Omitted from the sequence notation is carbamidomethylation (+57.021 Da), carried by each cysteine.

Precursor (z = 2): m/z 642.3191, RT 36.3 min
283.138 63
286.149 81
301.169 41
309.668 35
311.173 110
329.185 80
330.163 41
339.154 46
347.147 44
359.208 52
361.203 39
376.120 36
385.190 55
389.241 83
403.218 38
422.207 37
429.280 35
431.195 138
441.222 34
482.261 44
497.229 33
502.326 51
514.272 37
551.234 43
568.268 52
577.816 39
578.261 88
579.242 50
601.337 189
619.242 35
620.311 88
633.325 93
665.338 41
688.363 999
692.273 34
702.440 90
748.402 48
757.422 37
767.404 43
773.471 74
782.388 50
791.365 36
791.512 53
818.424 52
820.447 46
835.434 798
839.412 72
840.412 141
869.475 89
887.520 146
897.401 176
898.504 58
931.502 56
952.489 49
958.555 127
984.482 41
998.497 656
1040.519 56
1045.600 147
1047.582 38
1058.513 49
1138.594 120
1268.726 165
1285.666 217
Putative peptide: EGVYFSELSPR, near certain
Modified residues: none
Elemental formula: C58H86N14O19
Calculated mass: 1282.6194 Da
Precursor mass error: +3.3 ppm
Intensity explained: 44%
Backbone bonds with an ion: 5 of 10
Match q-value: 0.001
Protein's organism: Flavobacterium johnsoniae
Order taken from the database: E1-V3, E7-L8, S9-R11
Assignments: 688.363: y6; 835.434: y7; 998.497: y8; 601.337: y5; 431.195: b4-H2O; 578.261: b5-H2O; 359.208: y3; 301.169: y5^2

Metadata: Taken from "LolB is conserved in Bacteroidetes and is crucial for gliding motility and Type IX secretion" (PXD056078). Sample source (organism): Flavobacterium johnsoniae. Digestion of the proteins employed trypsin. MS used: timsTOF Pro.